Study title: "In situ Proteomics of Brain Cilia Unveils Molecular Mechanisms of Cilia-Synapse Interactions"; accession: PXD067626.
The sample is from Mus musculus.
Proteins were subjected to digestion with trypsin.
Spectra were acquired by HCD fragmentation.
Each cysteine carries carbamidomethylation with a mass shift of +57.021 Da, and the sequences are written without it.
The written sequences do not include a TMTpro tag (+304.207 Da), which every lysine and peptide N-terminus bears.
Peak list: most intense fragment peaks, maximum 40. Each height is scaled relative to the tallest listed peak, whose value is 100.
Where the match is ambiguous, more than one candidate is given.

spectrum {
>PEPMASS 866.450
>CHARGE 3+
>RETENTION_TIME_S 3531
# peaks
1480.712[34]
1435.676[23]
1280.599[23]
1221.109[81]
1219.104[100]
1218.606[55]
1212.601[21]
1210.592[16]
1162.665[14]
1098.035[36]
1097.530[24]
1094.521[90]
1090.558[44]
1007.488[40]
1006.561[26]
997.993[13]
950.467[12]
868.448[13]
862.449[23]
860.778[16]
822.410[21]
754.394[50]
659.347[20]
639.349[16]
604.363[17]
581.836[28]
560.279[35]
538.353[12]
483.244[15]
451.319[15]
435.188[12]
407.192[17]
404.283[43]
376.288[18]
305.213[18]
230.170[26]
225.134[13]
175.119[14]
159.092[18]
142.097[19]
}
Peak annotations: {"y1 +K": 451.32, "y2 +S": 538.35, "y6": 1006.56, "y7 +R": 1162.67, "y7++": 581.84, "y8++ +D": 639.35, "y10++ +TE": 754.39, "y12++ +LD": 868.45, "y16++": 1097.53, "b1 +V": 404.28, "b3 +AE": 604.36, "b5 +EE": 862.45, "b7 +LD": 1090.56, "b10 +TED": 1435.68, "a1": 376.29, "parent-NH3+++": 860.78, "Imm-W": 159.09, "cleaved tag": 305.21, "y16++ iso1": 1098.04}
Peptide call: VAEEELDTEDRPAWNSK (0.99)
PTMs: only the fixed ones | Elemental formula: C100[13C]14H179N25[15N]4O39 | Calculated monoisotopic mass: 2596.3266 Da | Intensity explained: 40% | Bond coverage: 9 of 16 | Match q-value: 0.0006 | Protein: Sodium-dependent neutral amino acid transporter SLC6A17 (Slc6a17, Q8BJI1) | Position in protein: 50-66 | Protein's organism: Mus musculus | Neutral mass: 2596.328 Da | Order taken from the database: A2-E3, L6-D7, T8-E9, P12-N15